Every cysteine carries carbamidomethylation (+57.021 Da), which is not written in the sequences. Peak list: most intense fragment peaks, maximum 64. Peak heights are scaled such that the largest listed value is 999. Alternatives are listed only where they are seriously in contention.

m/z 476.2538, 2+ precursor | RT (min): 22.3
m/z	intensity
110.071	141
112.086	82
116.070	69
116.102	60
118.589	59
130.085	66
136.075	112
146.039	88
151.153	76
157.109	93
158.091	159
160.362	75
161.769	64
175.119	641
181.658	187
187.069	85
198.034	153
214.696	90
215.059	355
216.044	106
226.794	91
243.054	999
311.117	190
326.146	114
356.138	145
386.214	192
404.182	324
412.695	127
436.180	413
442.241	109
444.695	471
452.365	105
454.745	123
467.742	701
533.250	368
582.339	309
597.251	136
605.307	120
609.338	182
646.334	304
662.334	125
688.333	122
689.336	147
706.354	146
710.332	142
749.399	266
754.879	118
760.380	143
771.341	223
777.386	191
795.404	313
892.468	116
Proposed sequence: RGEVYTAR (99%)
PTMs: none
Monoisotopic mass: 950.4934 Da
Precursor mass error: -0.3 ppm
Matched intensity: 31%
Cleavages seen: 6 of 7
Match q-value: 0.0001
From protein: Mycoketide-CoA synthase (pks12, I6XD69)
Protein positions: 3361-3368
Organism: Mycobacterium tuberculosis
Neutral mass: 950.493 Da
Stretches of unproven order: G2-E3
Assignments:
ion	m/z
immonium R-NH3	112.086
immonium Y	136.075
y1-H2O	157.109
y1-NH3	158.091
y1	175.119
b3-NH3	326.146
b4	442.241
parent-NH3^2	467.742
b5	605.307
y5	609.338
b6	706.354
a7	749.399
b7	777.386
y7	795.404

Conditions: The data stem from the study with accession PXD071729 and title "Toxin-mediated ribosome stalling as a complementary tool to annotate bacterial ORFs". Sample origin: Mycobacterium tuberculosis H37Rv. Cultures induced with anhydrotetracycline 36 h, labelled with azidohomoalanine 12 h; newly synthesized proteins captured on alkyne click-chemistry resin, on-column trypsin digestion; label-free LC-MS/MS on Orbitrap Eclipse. Proteins were cut into peptides with trypsin. Instrument: Orbitrap Eclipse.